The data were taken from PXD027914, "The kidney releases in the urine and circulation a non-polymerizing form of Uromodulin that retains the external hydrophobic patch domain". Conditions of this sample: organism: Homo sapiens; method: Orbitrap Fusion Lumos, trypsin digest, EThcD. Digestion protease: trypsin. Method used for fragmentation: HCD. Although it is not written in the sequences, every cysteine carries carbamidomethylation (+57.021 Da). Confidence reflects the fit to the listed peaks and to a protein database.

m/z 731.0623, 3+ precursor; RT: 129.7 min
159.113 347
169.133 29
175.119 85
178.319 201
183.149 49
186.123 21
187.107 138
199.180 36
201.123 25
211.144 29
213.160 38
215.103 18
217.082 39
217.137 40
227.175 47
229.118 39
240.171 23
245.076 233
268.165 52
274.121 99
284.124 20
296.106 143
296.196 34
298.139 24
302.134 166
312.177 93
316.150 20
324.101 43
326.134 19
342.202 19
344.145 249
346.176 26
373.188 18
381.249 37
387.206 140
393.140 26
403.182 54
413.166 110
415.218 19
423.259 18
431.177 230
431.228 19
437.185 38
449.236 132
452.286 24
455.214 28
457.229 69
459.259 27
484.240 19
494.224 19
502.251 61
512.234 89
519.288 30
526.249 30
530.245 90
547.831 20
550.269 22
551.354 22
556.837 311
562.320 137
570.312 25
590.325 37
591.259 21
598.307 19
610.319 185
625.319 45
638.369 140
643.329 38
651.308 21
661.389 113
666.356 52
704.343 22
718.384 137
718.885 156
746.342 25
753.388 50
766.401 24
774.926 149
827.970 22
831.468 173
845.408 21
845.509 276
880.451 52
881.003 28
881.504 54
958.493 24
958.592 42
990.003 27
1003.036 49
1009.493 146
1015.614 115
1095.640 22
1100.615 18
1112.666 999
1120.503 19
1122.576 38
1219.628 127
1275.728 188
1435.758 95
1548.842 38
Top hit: SVDEVLLCYPGILAVIHHR [almost certain]
Modified residues: only the fixed ones; Calculated monoisotopic mass: 2190.1619 Da; Intensity explained: 79%; Cleavages seen: 16 of 18; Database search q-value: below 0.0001; Precursor neutral mass: 2190.165 Da; Order taken from the database: S1-V2, L13-A14
Fragment assignments: 159.113: a2, 175.119: y1, 187.107: b2, 199.180: int(LL-CO), 201.123: int(EV-CO), 213.160: int(VL), 215.103: int(VD), 217.082: int(DE-CO), 227.175: int(LL), 229.118: int(EV), 245.076: int(DE), 268.165: int(PGI), 274.121: int(LC), 284.124: b3-H2O, 296.106: int(CY-CO), 302.134: b3, 312.177: y2, 324.101: int(CY), 326.134: int(VDE-H2O), 342.202: int(EVL), 344.145: int(VDE), 381.249: int(PGIL), 387.206: int(LLC), 403.182: a4, 413.166: b4-H2O, 423.259: y7++, 431.177: b4, 431.228: y3-H2O, 437.185: int(LCY), 449.236: y3, 452.286: int(PGILA), 457.229: int(DEVL), 502.251: a5, 512.234: b5-H2O, 530.245: b5, 550.269: int(LLCY), 551.354: int(PGILAV), 556.837: y10++, 562.320: y4, 625.319: b6-H2O, 638.369: y11++, 643.329: b6, 661.389: y5, 718.384: y12++, 718.885: y12++ isotope, 774.926: y13++, 831.468: y14++, 845.509: y7, 881.003: y15++, 881.504: y15++ isotope, 958.592: y8, 1003.036: y17++, 1015.614: y9, 1095.640: y10-NH3, 1112.666: y10, 1275.728: y11, 1435.758: y12, 1548.842: y13